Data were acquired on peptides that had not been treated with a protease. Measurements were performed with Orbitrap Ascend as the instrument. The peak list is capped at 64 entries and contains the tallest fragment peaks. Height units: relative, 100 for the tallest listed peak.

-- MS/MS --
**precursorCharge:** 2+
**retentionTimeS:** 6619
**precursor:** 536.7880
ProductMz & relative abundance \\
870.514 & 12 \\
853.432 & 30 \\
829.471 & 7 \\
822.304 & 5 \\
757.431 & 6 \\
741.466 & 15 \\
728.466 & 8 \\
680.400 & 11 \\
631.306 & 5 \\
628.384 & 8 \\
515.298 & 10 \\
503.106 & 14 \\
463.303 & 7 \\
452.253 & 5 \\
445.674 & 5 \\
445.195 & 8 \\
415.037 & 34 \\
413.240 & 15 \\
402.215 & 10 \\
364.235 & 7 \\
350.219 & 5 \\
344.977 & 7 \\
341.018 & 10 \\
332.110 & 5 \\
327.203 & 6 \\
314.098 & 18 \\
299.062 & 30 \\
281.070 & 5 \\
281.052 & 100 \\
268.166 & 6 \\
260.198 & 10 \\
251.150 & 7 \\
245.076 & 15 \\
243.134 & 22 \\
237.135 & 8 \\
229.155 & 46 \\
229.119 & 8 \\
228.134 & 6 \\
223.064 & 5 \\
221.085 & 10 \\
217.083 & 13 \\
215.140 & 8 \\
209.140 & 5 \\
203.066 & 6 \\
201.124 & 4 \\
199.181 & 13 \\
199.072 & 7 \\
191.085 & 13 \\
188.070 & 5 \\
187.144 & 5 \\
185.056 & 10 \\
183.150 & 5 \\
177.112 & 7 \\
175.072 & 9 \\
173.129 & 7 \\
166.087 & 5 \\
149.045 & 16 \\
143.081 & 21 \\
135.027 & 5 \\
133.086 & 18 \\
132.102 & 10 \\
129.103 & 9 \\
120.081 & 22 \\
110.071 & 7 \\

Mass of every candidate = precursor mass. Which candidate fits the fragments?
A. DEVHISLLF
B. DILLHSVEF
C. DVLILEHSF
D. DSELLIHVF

Answer: D (DSELLIHVF).

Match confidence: 99%
Fragment annotation: {"Imm-F": 120.081, "b3-H2O": 314.098, "y6": 741.466, "y7": 870.514, "y3": 402.215, "y4": 515.298, "b2-H2O": 185.056, "a2": 175.072, "y5": 628.384, "b4": 445.195, "Imm-H": 110.071, "b2": 203.066, "y1": 166.087, "b3": 332.110}